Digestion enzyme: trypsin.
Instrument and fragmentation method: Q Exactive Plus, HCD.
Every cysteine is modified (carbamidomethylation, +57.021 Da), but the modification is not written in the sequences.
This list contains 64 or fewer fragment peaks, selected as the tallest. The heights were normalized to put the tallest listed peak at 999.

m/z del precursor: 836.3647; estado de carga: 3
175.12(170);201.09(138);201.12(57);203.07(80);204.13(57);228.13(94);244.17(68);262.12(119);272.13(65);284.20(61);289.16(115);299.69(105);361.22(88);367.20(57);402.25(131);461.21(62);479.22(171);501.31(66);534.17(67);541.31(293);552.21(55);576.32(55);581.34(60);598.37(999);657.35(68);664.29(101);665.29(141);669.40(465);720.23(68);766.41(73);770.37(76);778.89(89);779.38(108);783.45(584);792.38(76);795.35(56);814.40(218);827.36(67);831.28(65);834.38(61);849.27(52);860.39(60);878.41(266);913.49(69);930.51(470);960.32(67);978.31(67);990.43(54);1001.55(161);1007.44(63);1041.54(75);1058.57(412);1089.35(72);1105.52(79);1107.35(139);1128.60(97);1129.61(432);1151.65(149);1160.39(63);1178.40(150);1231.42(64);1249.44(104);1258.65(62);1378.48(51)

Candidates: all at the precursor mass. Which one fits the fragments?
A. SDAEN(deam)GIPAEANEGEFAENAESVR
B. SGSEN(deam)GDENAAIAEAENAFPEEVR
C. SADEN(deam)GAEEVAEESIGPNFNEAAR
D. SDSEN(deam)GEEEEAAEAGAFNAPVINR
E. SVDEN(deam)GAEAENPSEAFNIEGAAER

Candidate D.

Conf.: probable, 95%
Fragment ions: {"y1+": 175.12, "y2+": 289.16, "y3+": 402.25, "y4+": 501.31, "y5+": 598.37, "y5++": 299.69, "y6+": 669.40, "y7+": 783.45, "y8+": 930.51, "y9+": 1001.55, "y10+": 1058.57, "y11+": 1129.61, "y12+": 1258.65, "b2+": 203.07, "b5+": 534.17, "b7+": 720.23, "b8+": 849.27, "b9+": 978.31, "b10+": 1107.35, "b11+": 1178.40, "b12+": 1249.44, "b13+": 1378.48, "y5-NH3+": 581.34, "y7-NH3+": 766.41, "y8-NH3+": 913.49, "y10-NH3+": 1041.54, "b10-H2O+": 1089.35, "b11-H2O+": 1160.39, "b12-H2O+": 1231.42, "internal-EA": 201.09, "internal-IN": 228.13, "internal-FN": 262.12}